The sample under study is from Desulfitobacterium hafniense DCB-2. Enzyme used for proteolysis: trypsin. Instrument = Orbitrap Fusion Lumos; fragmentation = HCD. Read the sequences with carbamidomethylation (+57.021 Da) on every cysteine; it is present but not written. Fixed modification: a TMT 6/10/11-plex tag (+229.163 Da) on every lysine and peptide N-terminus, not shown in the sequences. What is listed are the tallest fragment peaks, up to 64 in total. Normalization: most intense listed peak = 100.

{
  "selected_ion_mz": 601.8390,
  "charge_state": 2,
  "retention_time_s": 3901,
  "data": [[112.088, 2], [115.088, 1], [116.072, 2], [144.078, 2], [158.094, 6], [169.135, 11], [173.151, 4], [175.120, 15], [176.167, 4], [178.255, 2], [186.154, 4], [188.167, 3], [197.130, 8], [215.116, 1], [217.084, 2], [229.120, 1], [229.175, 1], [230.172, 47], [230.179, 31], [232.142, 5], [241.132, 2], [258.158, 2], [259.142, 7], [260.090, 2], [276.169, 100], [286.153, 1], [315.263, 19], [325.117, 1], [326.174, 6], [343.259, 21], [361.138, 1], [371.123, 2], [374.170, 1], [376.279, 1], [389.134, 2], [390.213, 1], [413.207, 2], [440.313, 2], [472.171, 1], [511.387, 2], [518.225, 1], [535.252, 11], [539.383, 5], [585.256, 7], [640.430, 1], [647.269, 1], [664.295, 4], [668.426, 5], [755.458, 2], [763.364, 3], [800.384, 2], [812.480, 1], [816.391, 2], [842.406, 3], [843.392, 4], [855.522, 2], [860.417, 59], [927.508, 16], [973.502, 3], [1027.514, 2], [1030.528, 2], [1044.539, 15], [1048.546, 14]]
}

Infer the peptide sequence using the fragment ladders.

With a charge of 2+, the precursor at m/z 601.8390 amounts to 1201.663 Da as a neutral molecule.

y ladder (C-terminus first), start = water + proton (19.018):
y1 175.120: +156.102 = R
y2 276.169: +101.049 = T
y? 535.252: +259.083 = a gap (could be C(+57.02) + V, or M + Q, in either order)
y? 664.295: +129.043 = E
y? 763.364: +99.069 = V
y? 860.417: +97.053 = P
Spacing between the final y ion and MH+: 342.25 = L/I with the terminal +229.16

With a proton (1.007) as the starting point, the b ladder from the N-terminus reads:
b1 343.259: +342.252 = L/I with the terminal +229.16
b2 440.313: +97.054 = P
b3 539.383: +99.070 = V
b4 668.426: +129.043 = E
b5 755.458: +87.032 = S
b6 812.480: +57.022 = G
b7 927.508: +115.028 = D
From the last b ion up to MH+ less water: 257.15 = a gap (could be R + T, in either order)

It matches IPVESGDTR, which is 1201.651 Da by calculation. Telling L from I takes more than these masses.

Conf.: 0.99
Interpreted peaks:
mz,ion
112.09,immonium R-NH3
158.09,y1-NH3+
169.14,int. PV-CO
175.12,y1+
197.13,int. PV
217.08,int. ES
229.12,int. VE
230.17,cleaved tag
258.16,y2-H2O+
259.14,y2-NH3+
260.09,int. SGD
276.17,y2+
315.26,a1+
326.17,int. PVE
343.26,b1+
361.14,int. SGDT
374.17,y3-NH3+
389.13,int. ESGD
413.21,int. PVES
440.31,b2+
511.39,a3+
518.23,y5-NH3+
535.25,y5+
539.38,b3+
585.26,int. PVESGD
640.43,a4+
647.27,y6-NH3+
664.30,y6+
668.43,b4+
755.46,b5+
763.36,y7+
812.48,b6+
842.41,y8-H2O+
843.39,y8-NH3+
860.42,y8+
927.51,b7+